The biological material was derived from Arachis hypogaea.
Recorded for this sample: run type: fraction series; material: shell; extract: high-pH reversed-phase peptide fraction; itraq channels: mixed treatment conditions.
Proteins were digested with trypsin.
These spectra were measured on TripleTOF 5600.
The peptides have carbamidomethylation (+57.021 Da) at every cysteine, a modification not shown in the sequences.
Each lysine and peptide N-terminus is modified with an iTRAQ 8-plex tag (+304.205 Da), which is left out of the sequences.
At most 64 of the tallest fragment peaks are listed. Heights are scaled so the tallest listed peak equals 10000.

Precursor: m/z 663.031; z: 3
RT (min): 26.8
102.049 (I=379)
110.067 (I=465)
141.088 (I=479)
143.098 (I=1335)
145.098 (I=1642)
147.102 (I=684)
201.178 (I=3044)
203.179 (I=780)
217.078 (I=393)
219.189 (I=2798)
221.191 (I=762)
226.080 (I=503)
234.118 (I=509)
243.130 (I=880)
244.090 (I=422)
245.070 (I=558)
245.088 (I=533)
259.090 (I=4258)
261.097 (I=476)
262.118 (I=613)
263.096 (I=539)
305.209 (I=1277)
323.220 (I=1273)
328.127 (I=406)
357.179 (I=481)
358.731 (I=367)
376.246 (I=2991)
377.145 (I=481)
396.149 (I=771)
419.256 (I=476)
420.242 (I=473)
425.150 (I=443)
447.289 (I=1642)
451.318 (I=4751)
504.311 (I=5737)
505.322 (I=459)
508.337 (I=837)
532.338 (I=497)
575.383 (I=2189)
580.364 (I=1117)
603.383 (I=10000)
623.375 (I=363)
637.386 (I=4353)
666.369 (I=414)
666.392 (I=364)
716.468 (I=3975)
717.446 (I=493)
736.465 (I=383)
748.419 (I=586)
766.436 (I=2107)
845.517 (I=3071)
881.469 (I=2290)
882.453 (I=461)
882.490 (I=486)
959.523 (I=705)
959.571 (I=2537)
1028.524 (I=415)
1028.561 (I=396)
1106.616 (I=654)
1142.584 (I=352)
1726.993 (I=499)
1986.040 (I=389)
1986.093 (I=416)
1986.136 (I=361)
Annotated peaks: 262.118: NF internal, 357.179: LEN internal, 376.246: b1, 377.145: NFD internal, 447.289: b2, 451.318: y1, 504.311: b3, 575.383: a4, 580.364: y2, 603.383: b4, 637.386: y3, 716.468: b5, 748.419: y4-H2O, 766.436: y4, 845.517: b6, 881.469: y5, 1028.524: y6, 1106.616: b8, 1142.584: y7
Suggested sequence: AAGVLENFDEGEK
Match confidence: 99%
Close rivals: none
Calculated mass: 1986.0519 Da; Intensity explained: 56%; Measured neutral mass: 1986.071 Da; Residues whose order the peaks leave open: none